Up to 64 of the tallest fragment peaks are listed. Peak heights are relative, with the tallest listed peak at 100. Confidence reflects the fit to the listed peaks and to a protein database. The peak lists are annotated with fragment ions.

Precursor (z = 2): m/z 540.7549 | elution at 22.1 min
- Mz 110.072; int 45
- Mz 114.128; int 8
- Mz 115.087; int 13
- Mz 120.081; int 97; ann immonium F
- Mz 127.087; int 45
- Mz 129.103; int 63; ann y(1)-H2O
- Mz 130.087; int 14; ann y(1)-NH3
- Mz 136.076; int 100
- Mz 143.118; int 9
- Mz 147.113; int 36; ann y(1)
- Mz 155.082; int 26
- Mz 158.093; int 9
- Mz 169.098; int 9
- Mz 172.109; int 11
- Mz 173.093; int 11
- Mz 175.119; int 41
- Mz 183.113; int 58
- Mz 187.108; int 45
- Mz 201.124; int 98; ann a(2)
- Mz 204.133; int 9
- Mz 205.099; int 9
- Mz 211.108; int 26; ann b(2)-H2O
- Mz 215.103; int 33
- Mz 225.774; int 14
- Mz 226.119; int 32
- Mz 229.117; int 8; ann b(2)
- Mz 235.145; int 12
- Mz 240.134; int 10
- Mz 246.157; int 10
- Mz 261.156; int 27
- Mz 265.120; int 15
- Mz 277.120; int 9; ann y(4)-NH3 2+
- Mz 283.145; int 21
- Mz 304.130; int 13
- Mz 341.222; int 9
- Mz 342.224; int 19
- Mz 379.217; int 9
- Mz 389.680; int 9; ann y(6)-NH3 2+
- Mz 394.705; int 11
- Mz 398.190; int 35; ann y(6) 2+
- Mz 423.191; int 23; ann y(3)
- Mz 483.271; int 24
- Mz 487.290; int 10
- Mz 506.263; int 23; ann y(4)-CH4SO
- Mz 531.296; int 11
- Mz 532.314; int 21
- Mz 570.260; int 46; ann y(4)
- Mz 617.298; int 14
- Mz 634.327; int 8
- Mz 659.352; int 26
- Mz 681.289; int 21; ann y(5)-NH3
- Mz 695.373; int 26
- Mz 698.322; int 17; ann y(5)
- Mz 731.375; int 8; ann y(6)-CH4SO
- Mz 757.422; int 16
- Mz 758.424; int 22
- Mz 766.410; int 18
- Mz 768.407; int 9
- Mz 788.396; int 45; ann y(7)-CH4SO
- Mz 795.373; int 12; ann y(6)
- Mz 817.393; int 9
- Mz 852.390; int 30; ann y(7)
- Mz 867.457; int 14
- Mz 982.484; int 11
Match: EVGPQFM(ox)EK
How sure: secure
Close rivals: -
Modifications: oxidation on M7
Calculated mass: 1079.4957 Da
Bonds covered: 6 of 8
Precursor neutral mass: 1079.495 Da

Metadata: enzyme=trypsin. Note that fragmentation was by HCD.